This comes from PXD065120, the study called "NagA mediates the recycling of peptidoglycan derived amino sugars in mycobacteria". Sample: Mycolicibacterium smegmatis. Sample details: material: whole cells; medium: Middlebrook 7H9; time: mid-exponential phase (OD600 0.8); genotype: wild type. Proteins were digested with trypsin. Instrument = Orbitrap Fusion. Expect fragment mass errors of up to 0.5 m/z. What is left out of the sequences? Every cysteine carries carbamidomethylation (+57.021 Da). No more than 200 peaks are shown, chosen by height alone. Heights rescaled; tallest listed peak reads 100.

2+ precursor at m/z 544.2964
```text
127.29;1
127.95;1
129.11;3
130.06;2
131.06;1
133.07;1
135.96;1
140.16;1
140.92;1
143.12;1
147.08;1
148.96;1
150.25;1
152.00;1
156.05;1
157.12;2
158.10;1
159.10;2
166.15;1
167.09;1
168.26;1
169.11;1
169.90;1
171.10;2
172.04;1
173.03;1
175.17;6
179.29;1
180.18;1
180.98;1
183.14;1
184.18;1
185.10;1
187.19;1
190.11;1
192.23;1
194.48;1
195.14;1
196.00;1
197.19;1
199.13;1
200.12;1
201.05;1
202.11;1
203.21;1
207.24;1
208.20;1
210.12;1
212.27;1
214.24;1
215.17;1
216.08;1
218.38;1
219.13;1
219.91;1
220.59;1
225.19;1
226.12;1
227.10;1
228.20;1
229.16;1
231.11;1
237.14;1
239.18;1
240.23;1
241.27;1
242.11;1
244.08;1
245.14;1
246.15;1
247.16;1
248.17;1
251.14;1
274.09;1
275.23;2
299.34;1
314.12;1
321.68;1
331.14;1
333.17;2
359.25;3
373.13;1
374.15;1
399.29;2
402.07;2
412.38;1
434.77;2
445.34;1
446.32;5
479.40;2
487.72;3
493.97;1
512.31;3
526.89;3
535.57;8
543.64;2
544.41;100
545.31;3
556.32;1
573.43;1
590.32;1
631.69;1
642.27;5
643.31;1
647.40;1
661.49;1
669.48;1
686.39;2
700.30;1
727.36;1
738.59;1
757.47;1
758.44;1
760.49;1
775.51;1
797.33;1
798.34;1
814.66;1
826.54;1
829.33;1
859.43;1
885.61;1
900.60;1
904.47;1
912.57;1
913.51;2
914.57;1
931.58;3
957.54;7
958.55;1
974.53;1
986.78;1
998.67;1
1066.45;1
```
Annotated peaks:
a2 143.12
y1-H2O 157.12
b2 171.10
y1 175.17
a3 214.24
b3 242.11
y2-H2O 244.08
y2-NH3 245.14
y3 333.17
y6^2 359.25
y4 446.32
y9^2 487.72
p-H2O^2 535.57
b6 642.27
b6 iso1 643.31
b8 826.54
b9 913.51
b9 iso1 914.57
y9 974.53
Peptide call: IGAERDIASR [0.99]
PTMs: none
Theoretical neutral mass: 1086.5782 Da
Error: +0.1 ppm
Bonds covered: 8 of 9
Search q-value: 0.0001
Protein: Fatty acid synthase (MSMEI_4637, I7GCU8)
Residues: 2277-2286
Order not fixed by the main ion series: R5-D6